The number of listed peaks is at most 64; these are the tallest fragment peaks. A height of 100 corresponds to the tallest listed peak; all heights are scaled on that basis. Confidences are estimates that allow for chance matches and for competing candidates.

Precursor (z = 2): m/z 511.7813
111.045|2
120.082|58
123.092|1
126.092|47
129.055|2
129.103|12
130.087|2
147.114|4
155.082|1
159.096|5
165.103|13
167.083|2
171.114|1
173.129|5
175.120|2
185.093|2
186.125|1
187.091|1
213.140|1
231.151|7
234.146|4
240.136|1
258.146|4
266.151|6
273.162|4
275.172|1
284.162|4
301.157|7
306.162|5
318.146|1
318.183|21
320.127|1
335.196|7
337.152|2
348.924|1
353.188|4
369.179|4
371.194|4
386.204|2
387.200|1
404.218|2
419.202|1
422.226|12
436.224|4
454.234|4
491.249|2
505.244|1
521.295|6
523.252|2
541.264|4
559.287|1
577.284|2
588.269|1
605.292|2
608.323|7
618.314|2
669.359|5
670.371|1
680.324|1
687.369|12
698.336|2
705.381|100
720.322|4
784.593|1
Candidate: [Acetyl]-FKPSVSTSK (confidence 98%)
PTMs: acetylation on the N-terminus | Molecular formula: C46H75N11O15 | Precursor error: +3.6 ppm | Matched intensity: 63% | Bonds covered: 7 of 8 | From protein: Electrogenic aspartate/glutamate antiporter SLC25A13, mitochondrial (SLC25A13, Q9UJS0) | Location: 661-669 | Species: Homo sapiens
Marked peaks: 120.082 immonium F, 129.103 y1-H2O+, 130.087 y1-NH3+, 147.114 y1+, 167.083 PS-H2O internal, 185.093 PS internal, 234.146 y2+, 266.151 PSV-H2O internal, 284.162 PSV internal, 301.157 b2-NH3+, 318.183 b2+, 335.196 y3+, 371.194 PSVS internal, 386.204 b7-H2O++, 404.218 y4-H2O+, 422.226 y4+, 521.295 y5+, 608.323 y6+, 687.369 y7-H2O+, 705.381 y7+

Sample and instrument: Sample organism: Homo sapiens. These are HCD spectra.